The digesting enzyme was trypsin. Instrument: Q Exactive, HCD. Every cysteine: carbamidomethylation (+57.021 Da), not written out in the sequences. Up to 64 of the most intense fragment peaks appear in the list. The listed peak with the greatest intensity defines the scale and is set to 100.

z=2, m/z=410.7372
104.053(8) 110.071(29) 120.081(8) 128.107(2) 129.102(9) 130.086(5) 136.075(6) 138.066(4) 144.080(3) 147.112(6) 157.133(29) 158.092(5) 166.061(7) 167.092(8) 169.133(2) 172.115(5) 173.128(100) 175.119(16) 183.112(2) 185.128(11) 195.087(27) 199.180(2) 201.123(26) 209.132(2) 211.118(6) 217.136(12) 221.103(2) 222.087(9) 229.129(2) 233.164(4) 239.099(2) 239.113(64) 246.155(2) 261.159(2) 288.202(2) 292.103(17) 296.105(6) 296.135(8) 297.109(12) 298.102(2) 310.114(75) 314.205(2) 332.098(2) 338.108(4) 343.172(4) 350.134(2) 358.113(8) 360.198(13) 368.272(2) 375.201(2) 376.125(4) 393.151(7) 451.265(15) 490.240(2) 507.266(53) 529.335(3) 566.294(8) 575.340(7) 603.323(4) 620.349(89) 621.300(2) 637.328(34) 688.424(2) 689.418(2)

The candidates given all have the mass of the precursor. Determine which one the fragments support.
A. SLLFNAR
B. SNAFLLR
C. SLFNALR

Candidate A: SLLFNAR.

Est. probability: 99%
Identified fragments: 120.08: imm. F, 158.09: y1-NH3, 173.13: a2, 175.12: y1, 183.11: b2-H2O, 201.12: b2, 229.13: y2-NH3, 246.16: y2, 314.21: b3, 343.17: y3-NH3, 360.20: y3, 375.20: internal LFN, 490.24: y4-NH3, 507.27: y4, 603.32: y5-NH3, 620.35: y5